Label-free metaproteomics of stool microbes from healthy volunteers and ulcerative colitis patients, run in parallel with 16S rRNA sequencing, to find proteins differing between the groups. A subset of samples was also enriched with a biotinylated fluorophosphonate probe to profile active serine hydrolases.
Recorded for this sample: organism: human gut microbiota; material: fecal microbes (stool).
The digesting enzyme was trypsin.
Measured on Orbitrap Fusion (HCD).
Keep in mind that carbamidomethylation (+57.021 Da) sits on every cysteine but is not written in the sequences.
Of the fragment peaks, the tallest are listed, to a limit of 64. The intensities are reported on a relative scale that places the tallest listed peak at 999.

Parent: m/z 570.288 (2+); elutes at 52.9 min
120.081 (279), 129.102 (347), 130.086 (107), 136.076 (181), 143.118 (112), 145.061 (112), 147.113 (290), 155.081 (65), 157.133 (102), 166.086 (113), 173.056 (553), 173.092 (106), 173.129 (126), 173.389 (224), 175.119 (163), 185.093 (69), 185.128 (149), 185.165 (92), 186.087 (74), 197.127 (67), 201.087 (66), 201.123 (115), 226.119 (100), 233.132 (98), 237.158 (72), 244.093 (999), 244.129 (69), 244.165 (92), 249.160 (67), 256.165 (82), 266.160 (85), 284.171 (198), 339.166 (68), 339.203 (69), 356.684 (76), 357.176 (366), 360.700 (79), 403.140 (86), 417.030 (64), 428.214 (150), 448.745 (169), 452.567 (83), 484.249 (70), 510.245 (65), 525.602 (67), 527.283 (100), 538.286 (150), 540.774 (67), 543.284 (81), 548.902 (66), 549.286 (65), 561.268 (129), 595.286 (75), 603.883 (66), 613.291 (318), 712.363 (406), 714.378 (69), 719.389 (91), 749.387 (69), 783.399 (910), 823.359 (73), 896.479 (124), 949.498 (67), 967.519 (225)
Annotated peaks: 147.113 y1 +K | 284.171 y2 +H | 484.249 y4 +EA | 613.291 y5 +E | 712.363 y6 +V | 356.684 y6++ | 783.399 y7 +A | 896.479 y8 +L | 448.745 y8++ | 967.519 y9 +A | 173.056 b1 +[Carbamyl]-E | 244.093 b2 +A | 357.176 b3 +L | 428.214 b4 +A | 527.283 b5 +V | 129.102 y1-H2O | 130.086 y1-NH3 | 266.160 y2-H2O | 595.286 y5-H2O | 949.498 y9-H2O | 339.166 b3-H2O | 145.061 a1 | 157.133 internal AL-CO | 173.092 internal EA-CO | 185.128 internal AL | 201.087 internal EA | 256.165 internal ALA
Candidate: [Carbamyl]-EALAVEEAHK, probability 0.90
Modifications: carbamylation on the N-terminus
Monoisotopic mass: 1138.5619 Da
Matched intensity: 64%
Bonds covered: 8 of 9
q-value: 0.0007
Order taken from the database: E7-A8